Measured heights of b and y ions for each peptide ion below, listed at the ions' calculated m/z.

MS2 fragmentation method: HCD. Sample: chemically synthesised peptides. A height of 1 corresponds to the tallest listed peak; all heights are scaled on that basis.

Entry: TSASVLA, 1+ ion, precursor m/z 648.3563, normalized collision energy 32
189.087;0.48 b2
203.139;0.63 y2
260.124;0.37 b3
347.156;1.00 b4
446.225;0.67 b5

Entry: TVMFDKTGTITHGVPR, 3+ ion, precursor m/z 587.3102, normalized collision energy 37
175.119;0.35 y1
201.123;1.00 b2
272.172;0.45 y2
283.164;0.29 y5(2+)
332.164;0.09 b3
333.688;0.10 y6(2+)
371.240;0.09 y3
428.262;0.78 y4
469.264;0.08 y9(2+)
519.788;0.16 y10(2+)
565.320;0.54 y5
583.836;0.26 y11(2+)
641.349;0.19 y12(2+)
666.368;0.63 y6
714.883;0.14 y13(2+)
779.452;0.19 y7
780.404;0.23 y14(2+)
880.500;0.15 y8
937.521;0.61 y9
1038.569;0.65 y10
1281.691;0.08 y12

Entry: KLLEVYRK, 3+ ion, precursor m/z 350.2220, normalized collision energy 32
147.113;0.06 y1
233.642;0.09 y3(2+)
242.186;0.06 b2
283.176;0.06 y4(2+)
303.214;0.13 y2
355.270;0.11 b3
404.240;0.07 y6(2+)
466.277;0.89 y3
484.313;0.05 b4
565.346;0.66 y4
694.388;1.00 y5
807.472;0.38 y6

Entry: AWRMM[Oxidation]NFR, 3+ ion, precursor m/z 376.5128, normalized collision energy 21
175.119;0.03 y1
207.616;0.02 b3(2+)
258.124;0.05 b2
322.187;0.03 y2
357.657;0.01 y5(2+)
414.225;0.02 b3
435.707;0.68 y6(2+)
528.747;1.00 y7(2+)
545.265;0.01 b4
583.266;0.02 y4
714.306;0.02 y5

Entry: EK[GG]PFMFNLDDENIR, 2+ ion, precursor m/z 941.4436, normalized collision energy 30
175.119;0.06 y1
288.203;0.03 y2
372.188;0.45 b2
402.246;0.07 y3
531.289;0.17 y4
616.309;0.02 b4
646.315;0.21 y5
747.349;0.06 b5
755.853;0.44 y12(2+)
761.342;0.20 y6
874.427;0.17 y7
876.922;0.06 y13(2+)
988.469;0.35 y8
1135.538;0.42 y9
1266.578;0.30 y10
1413.647;0.12 y11
1510.699;1.00 y12

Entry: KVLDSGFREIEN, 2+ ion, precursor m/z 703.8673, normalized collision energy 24
228.171;0.33 b2
456.282;0.67 b4
637.841;1.00 b11(2+)
951.453;1.00 y8
1066.480;0.33 y9
1179.564;1.00 y10
1278.632;0.33 y11

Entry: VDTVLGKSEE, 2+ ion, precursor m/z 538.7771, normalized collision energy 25
148.060;0.26 y1
215.103;0.27 b2
316.150;0.26 b3
331.671;0.01 y6(2+)
364.135;0.02 y3
415.219;0.15 b4
431.729;0.05 y8(2+)
492.230;0.05 y4
528.303;0.09 b5
549.251;0.69 y5
662.336;1.00 y6
761.404;0.22 y7
800.451;0.03 b8
862.452;0.34 y8
929.494;0.13 b9
977.479;0.15 y9

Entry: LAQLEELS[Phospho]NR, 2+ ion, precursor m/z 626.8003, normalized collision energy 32
175.119;0.14 y1
185.128;0.43 b2
289.162;0.22 y2
313.187;1.00 b3
426.271;0.10 b4
456.160;0.17 y3
555.314;0.05 b5
569.244;0.05 y4
698.287;0.06 y5
827.329;0.19 y6
940.414;0.34 y7
1139.509;0.05 y9

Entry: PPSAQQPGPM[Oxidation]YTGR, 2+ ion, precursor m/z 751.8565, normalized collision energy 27
175.119;0.04 y1
195.113;0.05 b2
232.140;0.04 y2
282.145;0.07 b3
333.188;0.04 y3
353.182;0.12 b4
447.711;0.03 y8(2+)
481.241;0.20 b5
496.251;0.04 y4
609.299;0.53 b6
654.804;0.01 y12(2+)
703.330;0.72 y13(2+)
706.352;0.10 b7
740.340;0.05 y6
763.373;0.05 b8
797.361;0.06 y7
894.414;1.00 y8
1007.461;0.04 b10
1022.472;0.17 y9
1150.531;0.09 y10
1221.568;0.07 y11
1271.573;0.02 b12
1308.600;0.11 y12
1328.594;0.01 b13
1405.653;0.07 y13

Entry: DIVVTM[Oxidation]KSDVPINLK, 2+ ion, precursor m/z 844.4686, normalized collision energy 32
147.113;0.21 y1
229.118;0.75 b2
260.197;0.19 y2
328.187;0.92 b3
374.240;0.31 y3
427.255;0.25 b4
487.324;0.03 y4
507.303;0.05 y9(2+)
528.303;0.09 b5
580.821;0.10 y10(2+)
584.377;1.00 y5
601.310;0.02 b11(2+)
631.345;0.21 y11(2+)
675.338;0.02 b6
680.879;0.24 y12(2+)
683.445;0.27 y6
730.413;0.14 y13(2+)
786.955;0.03 y14(2+)
798.472;0.10 y7
885.504;0.44 y8
890.465;0.02 b8
1005.492;0.18 b9
1013.599;0.31 y9
1104.561;0.28 b10
1160.634;0.09 y10
1261.682;0.24 y11
1360.750;0.17 y12